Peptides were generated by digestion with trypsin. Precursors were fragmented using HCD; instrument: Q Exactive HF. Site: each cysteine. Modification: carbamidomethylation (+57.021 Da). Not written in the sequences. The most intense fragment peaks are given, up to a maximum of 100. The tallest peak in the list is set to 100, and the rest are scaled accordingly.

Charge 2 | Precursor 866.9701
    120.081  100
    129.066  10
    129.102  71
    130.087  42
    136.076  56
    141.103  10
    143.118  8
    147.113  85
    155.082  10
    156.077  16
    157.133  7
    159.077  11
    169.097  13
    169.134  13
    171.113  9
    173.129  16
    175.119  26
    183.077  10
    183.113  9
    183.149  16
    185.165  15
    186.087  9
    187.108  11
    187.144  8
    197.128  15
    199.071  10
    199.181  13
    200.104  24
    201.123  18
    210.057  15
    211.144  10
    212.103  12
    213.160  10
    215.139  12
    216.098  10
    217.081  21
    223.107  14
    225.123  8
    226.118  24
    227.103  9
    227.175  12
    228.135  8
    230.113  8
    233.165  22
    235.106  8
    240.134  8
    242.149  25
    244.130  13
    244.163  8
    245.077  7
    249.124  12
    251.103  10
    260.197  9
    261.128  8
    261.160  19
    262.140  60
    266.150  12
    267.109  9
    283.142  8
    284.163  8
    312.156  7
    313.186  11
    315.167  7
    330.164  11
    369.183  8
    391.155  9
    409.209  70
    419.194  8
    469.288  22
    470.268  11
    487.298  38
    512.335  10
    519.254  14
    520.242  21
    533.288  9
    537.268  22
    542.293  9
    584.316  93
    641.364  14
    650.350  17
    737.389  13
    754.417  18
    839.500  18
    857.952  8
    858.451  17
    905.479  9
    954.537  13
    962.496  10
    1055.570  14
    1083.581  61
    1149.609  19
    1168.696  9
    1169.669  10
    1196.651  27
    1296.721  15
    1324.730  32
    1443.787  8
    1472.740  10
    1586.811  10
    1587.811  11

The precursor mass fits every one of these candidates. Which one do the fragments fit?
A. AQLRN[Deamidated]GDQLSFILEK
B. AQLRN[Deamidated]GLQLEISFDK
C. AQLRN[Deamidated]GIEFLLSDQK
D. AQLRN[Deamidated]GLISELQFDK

D; AQLRN[Deamidated]GLISELQFDK. Series b and y, matched ions: 7 for A, 11 for B, 8 for C and 17 for D.

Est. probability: 0.99
Peaks accounted for: F immonium 120.081, b5 584.316, y1 147.113, y1-H2O 129.102, y3 409.209, b10 1083.581, y2 262.140, y1-NH3 130.087, b12 1324.730, b11 1196.651, int(QL) 242.149, b2 200.104, b4 469.288, y4 537.268, int(SE) 217.081, y4-NH3 520.242, y10 1149.609, b7 754.417, int(IS) 201.123, y5 650.350, p-NH3++ 858.451, int(IS-CO) 173.129, a12 1296.721, y4-H2O 519.254, b9 954.537, y2-H2O 244.130, b7-NH3 737.389, int(LI-CO) 199.181, int(LI) 227.175, b14 isotope 1587.811, b3 313.186, int(ISE) 330.164, int(SE-H2O) 199.071, b14 1586.811, y8-NH3 962.496, b2-NH3 183.077, int(GL) 171.113, b10-H2O++ 533.288, int(IS-H2O) 183.113, b10++ 542.293, int(GL-CO) 143.118, p-H2O++ 857.952, int(ISE-H2O) 312.156